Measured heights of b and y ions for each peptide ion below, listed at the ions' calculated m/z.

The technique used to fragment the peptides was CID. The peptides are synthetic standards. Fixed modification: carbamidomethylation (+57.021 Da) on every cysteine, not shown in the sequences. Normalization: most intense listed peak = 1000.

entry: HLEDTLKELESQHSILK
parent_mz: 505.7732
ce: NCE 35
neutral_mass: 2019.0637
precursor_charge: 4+
moz: [1424.811, 1423.706, 1311.727, 1295.648, 1208.616, 1183.632, 1079.573, 1054.589, 966.489, 941.505, 937.486, 885.468, 880.944, 837.446, 824.402, 820.946, 812.462, 780.886, 763.433, 725.430, 712.909, 712.357, 709.352, 656.367, 648.328, 628.342, 625.327, 604.812, 597.372, 596.267, 592.320, 590.648, 549.937, 540.290, 527.798, 520.927, 495.220, 483.748, 475.608, 471.256, 460.313, 437.914, 432.554, 419.227, 406.735, 403.543, 395.215, 380.193, 373.281, 363.219, 360.529, 355.179, 352.201, 314.507, 299.190, 298.637, 271.492, 260.197, 251.150, 248.114, 242.482, 190.600, 187.144, 147.113]
i: [1, 3, 3, 2, 2, 10, 6, 23, 14, 37, 1, 33, 211, 63, 90, 122, 174, 55, 30, 44, 212, 212, 526, 798, 251, 681, 708, 270, 633, 298, 290, 414, 987, 207, 253, 372, 1000, 189, 116, 104, 482, 310, 240, 38, 666, 27, 16, 164, 90, 25, 11, 61, 31, 12, 270, 22, 3, 135, 265, 6, 50, 1, 75, 58]
ion: ["y_12", "b_12", "y_11", "b_11", "b_10", "y_10", "b_9", "y_9", "b_8", "y_8", "b_16++", "y_15++", "b_15++", "b_7", "b_14++", "y_14++", "y_7", "b_13++", "y_13++", "y_6", "y_12++", "b_12++", "b_6", "y_11++", "b_11++", "y_16+++", "b_16+++", "b_10++", "y_5", "b_5", "y_10++", "y_15+++", "b_14+++", "b_9++", "y_9++", "b_13+++", "b_4", "b_8++", "y_12+++", "y_8++", "y_4", "y_11+++", "b_11+++", "b_7++", "y_7++", "b_10+++", "y_10+++", "b_3", "y_3", "y_6++", "b_9+++", "b_6++", "y_9+++", "y_8+++", "y_5++", "b_5++", "y_7+++", "y_2", "b_2", "b_4++", "y_6+++", "b_3++", "y_3++", "y_1"]

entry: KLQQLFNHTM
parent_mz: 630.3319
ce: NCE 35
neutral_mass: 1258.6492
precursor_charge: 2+
moz: [1131.562, 1110.605, 1018.477, 1009.558, 890.419, 872.499, 762.360, 758.456, 649.276, 611.388, 566.284, 555.806, 509.742, 505.283, 502.208, 498.303, 388.165, 379.732, 370.245, 325.142, 306.197, 251.106, 242.186]
i: [106, 15, 142, 158, 63, 178, 73, 140, 102, 108, 60, 1000, 27, 274, 94, 26, 63, 2, 116, 18, 3, 61, 40]
ion: ["y_9", "b_9", "y_8", "b_8", "y_7", "b_7", "y_6", "b_6", "y_5", "b_5", "y_9++", "b_9++", "y_8++", "b_8++", "y_4", "b_4", "y_3", "b_6++", "b_3", "y_5++", "b_5++", "y_2", "b_2"]

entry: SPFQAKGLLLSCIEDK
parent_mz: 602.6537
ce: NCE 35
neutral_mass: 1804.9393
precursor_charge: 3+
moz: [1302.688, 1147.603, 1142.657, 1090.581, 1055.625, 977.497, 942.541, 864.413, 859.961, 830.424, 829.457, 811.435, 772.911, 751.329, 737.900, 716.373, 708.389, 673.871, 664.297, 659.351, 651.847, 638.352, 571.832, 545.794, 531.256, 528.316, 504.266, 489.252, 471.774, 460.219, 432.710, 415.232, 391.182, 376.168, 332.160, 330.179, 262.140, 196.095, 185.092]
i: [4, 11, 10, 1, 91, 87, 310, 525, 36, 232, 176, 469, 244, 1000, 215, 34, 25, 123, 291, 105, 46, 83, 176, 62, 19, 387, 118, 115, 222, 66, 278, 77, 49, 166, 72, 15, 96, 2, 22]
ion: ["b_12", "y_10", "b_11", "y_9", "b_10", "y_8", "b_9", "y_7", "y_15++", "b_15++", "b_8", "y_14++", "b_14++", "y_6", "y_13++", "b_7", "b_13++", "y_12++", "y_5", "b_6", "b_12++", "y_11++", "b_11++", "y_9++", "b_5", "b_10++", "y_4", "y_8++", "b_9++", "b_4", "y_7++", "b_8++", "y_3", "y_6++", "b_3", "b_6++", "y_2", "y_3++", "b_2"]

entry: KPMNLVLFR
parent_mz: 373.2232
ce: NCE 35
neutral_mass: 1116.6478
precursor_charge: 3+
moz: [796.475, 683.391, 647.424, 584.323, 534.340, 495.284, 472.275, 471.238, 446.757, 435.271, 398.741, 381.237, 357.195, 342.199, 324.216, 322.187, 292.665, 267.674, 226.155, 218.139, 179.101, 175.119, 161.597]
i: [1, 49, 46, 298, 75, 12, 14, 28, 16, 1000, 72, 7, 14, 924, 15, 100, 51, 45, 27, 110, 8, 19, 1]
ion: ["b_7", "b_6", "y_5", "b_5", "y_4", "y_8++", "b_8++", "b_4", "y_7++", "y_3", "b_7++", "y_6++", "b_3", "b_6++", "y_5++", "y_2", "b_5++", "y_4++", "b_2", "y_3++", "b_3++", "y_1", "y_2++"]

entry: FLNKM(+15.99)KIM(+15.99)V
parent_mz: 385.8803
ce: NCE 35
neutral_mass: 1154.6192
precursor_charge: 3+
moz: [895.474, 891.512, 781.431, 778.428, 653.336, 650.333, 519.777, 504.783, 503.298, 448.241, 446.260, 391.219, 389.718, 378.206, 375.203, 327.172, 325.670, 265.122, 261.160, 252.152, 118.086]
i: [1, 1, 1, 25, 29, 3, 344, 484, 15, 1000, 35, 9, 12, 12, 13, 25, 313, 15, 123, 5, 30]
ion: ["y_7", "b_7", "y_6", "b_6", "y_5", "b_5", "b_8++", "y_8++", "b_4", "y_7++", "b_7++", "y_6++", "b_6++", "y_3", "b_3", "y_5++", "b_5++", "y_2", "b_2", "b_4++", "y_1"]

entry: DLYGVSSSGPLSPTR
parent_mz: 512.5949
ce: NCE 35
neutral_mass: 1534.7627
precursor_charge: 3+
moz: [1163.558, 1076.526, 988.506, 963.442, 901.474, 866.389, 814.442, 809.368, 727.410, 722.336, 670.388, 654.333, 635.304, 573.336, 572.801, 548.271, 544.291, 494.757, 460.251, 451.241, 449.203, 407.725, 392.182, 373.219, 364.208, 335.698, 276.167, 230.629, 229.118, 187.113, 175.119]
i: [1, 5, 2, 2, 3, 20, 10, 27, 31, 17, 29, 1000, 32, 310, 310, 130, 64, 620, 102, 95, 45, 29, 69, 91, 24, 41, 19, 19, 107, 38, 15]
ion: ["b_12", "b_11", "y_10", "b_10", "y_9", "b_9", "y_8", "b_8", "y_7", "b_7", "y_6", "y_13++", "b_6", "y_5", "y_12++", "b_5", "y_11++", "y_10++", "y_4", "y_9++", "b_4", "y_8++", "b_3", "y_3", "y_7++", "y_6++", "y_2", "y_4++", "b_2", "y_3++", "y_1"]